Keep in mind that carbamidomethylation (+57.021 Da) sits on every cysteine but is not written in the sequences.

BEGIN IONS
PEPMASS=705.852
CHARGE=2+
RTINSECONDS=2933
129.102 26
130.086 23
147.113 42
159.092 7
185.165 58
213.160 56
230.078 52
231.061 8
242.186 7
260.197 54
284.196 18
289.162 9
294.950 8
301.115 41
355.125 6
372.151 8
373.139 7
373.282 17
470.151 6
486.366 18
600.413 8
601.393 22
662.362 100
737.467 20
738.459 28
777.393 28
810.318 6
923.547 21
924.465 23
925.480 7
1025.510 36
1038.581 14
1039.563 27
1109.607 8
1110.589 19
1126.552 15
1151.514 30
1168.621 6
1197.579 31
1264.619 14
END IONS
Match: DNAADWHN(deam)LILK, almost certain, 98%
Modifications: deamidation on N8 | Theoretical neutral mass: 1409.6939 Da | Taxon: Homo sapiens | Precursor neutral mass: 1409.689 Da
Marked peaks:
260.20: y2
230.08: b2
147.11: y1
301.12: b3
1151.51: b10
738.46: y6
1039.56: y8
129.10: y1-H2O
130.09: y1-NH3
601.39: y5
1110.59: y9
486.37: y4
373.28: y3
372.15: b4
159.09: Imm-W
242.19: y2-H2O
355.13: b4-NH3
810.32: b7
470.15: b5-NH3

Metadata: Material from Homo sapiens was analysed. The enzyme used for digestion was trypsin. MS2 fragmentation method: HCD.